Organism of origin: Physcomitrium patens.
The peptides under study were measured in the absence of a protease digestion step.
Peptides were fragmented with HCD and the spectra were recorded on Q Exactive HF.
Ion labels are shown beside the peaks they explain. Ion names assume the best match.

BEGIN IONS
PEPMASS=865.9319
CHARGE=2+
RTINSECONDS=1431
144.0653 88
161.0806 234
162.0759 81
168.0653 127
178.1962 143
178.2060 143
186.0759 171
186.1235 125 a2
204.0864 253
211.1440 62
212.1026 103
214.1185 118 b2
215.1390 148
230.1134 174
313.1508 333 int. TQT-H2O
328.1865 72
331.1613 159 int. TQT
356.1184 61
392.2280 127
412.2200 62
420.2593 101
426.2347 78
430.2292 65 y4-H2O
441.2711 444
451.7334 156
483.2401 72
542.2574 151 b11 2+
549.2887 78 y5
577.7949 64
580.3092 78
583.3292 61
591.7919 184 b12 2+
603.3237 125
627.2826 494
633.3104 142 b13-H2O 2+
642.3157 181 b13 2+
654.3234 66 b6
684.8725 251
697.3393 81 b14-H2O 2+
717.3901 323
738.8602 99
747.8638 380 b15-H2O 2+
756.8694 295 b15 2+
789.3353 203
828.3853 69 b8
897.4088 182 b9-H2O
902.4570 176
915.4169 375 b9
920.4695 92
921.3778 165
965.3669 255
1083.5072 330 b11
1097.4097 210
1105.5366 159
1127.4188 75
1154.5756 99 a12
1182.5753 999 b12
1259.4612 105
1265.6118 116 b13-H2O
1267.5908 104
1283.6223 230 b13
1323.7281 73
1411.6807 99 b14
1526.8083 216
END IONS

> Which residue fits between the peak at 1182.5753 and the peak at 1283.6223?
That is a gap of 101.0470, so it matches threonine (T) (residue mass 101.0477).

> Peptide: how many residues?
Residues: 17.

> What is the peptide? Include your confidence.
NVTTTHSSSPAVTQTLS
Match confidence: high

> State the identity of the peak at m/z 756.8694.
At m/z 756.8694 the ion is b15 2+, which denotes the first 15 residues (NVTTTHSSSPAVTQT), charge 2+.

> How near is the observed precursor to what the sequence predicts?
We calculate m/z 865.9314, so the error is +0.6 ppm.